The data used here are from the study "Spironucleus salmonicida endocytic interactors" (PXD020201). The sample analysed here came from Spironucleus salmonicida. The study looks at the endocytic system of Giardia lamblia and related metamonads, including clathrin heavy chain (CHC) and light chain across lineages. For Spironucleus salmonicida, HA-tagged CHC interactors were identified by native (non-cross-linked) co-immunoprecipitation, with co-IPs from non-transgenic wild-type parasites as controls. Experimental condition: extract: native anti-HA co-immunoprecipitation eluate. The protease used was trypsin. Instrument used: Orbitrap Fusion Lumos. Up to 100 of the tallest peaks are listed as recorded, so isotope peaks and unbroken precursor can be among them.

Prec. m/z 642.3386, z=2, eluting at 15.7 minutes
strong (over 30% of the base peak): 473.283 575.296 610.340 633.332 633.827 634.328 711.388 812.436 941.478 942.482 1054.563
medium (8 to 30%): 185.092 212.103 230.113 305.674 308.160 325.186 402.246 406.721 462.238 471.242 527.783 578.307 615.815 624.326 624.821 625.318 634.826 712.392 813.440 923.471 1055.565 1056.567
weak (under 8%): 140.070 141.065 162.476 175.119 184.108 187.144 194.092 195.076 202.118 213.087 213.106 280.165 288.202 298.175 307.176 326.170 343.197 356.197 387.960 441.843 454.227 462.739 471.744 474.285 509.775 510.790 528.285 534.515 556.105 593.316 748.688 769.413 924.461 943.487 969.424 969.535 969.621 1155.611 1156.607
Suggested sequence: QTIETTHANIR (99%)
Mods: none | Molecular formula: C53H90N18O19 | Monoisotopic mass: 1282.6630 Da | Mass error: -0.2 ppm | Share of listed intensity explained: 81% | Cleavages seen: 10 of 10 | From protein: Ribosomal protein L5 (SS50377_19211, V6LLC9) | Species: Spironucleus salmonicida | Residues whose order the peaks leave open: none
Labelled peaks: 175.119 (y1), 202.118 (a2), 212.103 (b2-H2O), 213.087 (b2-NH3), 213.106 (b2-H2O 13C), 230.113 (b2), 288.202 (y2), 305.674 (y5++), 325.186 (b3-H2O), 326.170 (b3-NH3), 343.197 (b3), 356.197 (y6++), 402.246 (y3), 406.721 (y7++), 454.227 (b4-H2O), 462.238 (y8-H2O++), 462.739 (y8-H2O++ 13C), 471.242 (y8++), 471.744 (y8++ 13C), 473.283 (y4), 474.285 (y4 13C), 527.783 (y9++), 528.285 (y9++ 13C), 578.307 (y10++), 593.316 (y5-NH3), 610.340 (y5), 633.332 (precursor-H2O++), 633.827 (precursor-NH3++), 634.328 (precursor-NH3++ 13C), 634.826 (precursor-NH3++ 13C2), 711.388 (y6), 712.392 (y6 13C), 812.436 (y7), 813.440 (y7 13C), 923.471 (y8-H2O), 941.478 (y8), 942.482 (y8 13C), 943.487 (y8 13C2), 1054.563 (y9), 1055.565 (y9 13C), 1056.567 (y9 13C2), 1155.611 (y10), 1156.607 (y10 13C)